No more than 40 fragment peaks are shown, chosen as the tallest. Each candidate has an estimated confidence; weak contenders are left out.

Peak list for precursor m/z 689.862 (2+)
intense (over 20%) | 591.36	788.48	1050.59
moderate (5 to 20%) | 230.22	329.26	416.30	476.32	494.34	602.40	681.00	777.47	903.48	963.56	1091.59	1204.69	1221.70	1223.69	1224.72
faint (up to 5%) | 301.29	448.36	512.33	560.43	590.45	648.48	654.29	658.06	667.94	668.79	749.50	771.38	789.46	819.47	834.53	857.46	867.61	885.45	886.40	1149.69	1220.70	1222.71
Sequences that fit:
1. (tmt)-VFN(deam)GEGEQIR	0.99
Modifications: a TMT 6/10/11-plex tag on the N-terminus and deamidation on N3
Formula: C57[13C]4H96N15[15N]O20
Cleavages seen: 9 of 9
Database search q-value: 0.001
Taxon: Homo sapiens
Fragment annotation: 788.48 y7 | 591.36 b3 | 1050.59 y9 | 602.40 y5 | 903.48 y8 | 777.47 b5 | 963.56 b7 | 476.32 b2 | 329.26 b1 | 681.00 parent-H2O²⁺ | 1091.59 b8 | 416.30 y3 | 1204.69 b9 | 301.29 a1 | 885.45 y8-H2O | 789.46 y7 13C | 834.53 b6 | 648.48 b4 | 448.36 a2 | 771.38 y7-NH3

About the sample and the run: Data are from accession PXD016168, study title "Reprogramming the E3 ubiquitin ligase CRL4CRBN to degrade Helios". In terms of species, the sample is from Homo sapiens. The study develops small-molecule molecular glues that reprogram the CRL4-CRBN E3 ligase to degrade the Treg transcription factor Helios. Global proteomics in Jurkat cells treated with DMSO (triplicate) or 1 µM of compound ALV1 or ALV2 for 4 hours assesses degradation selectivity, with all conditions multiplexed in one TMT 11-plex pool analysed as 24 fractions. Sample details: run type: fraction series; strain: Jurkat; material: cells; health: T-cell acute lymphoblastic leukemia cell line; time: 4 hours; tmt channels: vehicle (DMSO) x3, ALV1 1 µM, ALV2 1 µM; fraction: 17. Digest: trypsin. The peptide ions were fragmented by CID; the mass spectrometer was Orbitrap Fusion Lumos. Expect fragment mass errors of up to 0.5 m/z.